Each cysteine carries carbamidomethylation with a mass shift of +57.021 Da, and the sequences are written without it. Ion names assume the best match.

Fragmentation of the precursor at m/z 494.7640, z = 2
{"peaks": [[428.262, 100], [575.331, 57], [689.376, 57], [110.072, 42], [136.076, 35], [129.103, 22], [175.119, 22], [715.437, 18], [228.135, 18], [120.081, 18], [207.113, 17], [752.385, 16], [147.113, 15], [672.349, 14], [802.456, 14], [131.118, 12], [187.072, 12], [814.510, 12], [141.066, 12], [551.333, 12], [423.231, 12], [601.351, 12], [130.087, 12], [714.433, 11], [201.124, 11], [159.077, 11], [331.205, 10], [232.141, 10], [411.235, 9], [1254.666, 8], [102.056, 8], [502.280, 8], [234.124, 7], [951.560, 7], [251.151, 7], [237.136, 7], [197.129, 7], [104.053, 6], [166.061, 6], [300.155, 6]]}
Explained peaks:
ion	m/z
y4	428.262
y5	575.331
y6	689.376
y1	175.119
int LN	228.135
imm. F	120.081
y6-NH3	672.349
y7	802.456
b2	187.072
a2	159.077
y2	232.141
y4-NH3	411.235
int PV	197.129
b3	300.155
Best match: ADLNFPVGR, 99%
PTMs: none; Error: -0.3 ppm; Backbone bonds with an ion: 6 of 8; Source protein: Histone H2A (Tb07.33N13.260, Q582M3); Measured neutral mass: 987.513 Da; Order not shown by the fragments: A1-D2, P6-V7

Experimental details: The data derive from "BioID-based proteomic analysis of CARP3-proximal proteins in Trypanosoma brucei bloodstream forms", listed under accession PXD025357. Taxon: Trypanosoma brucei. BioID streptavidin enrichment; short SDS-PAGE single band, reduction, alkylation, in-gel trypsin digest; nanoLC C18 108 min gradient on Q Exactive, positive mode, top-12 data-dependent HCD. Digest: trypsin. The instrument used was Q Exactive. Note that fragments of known charge are reported as if singly charged.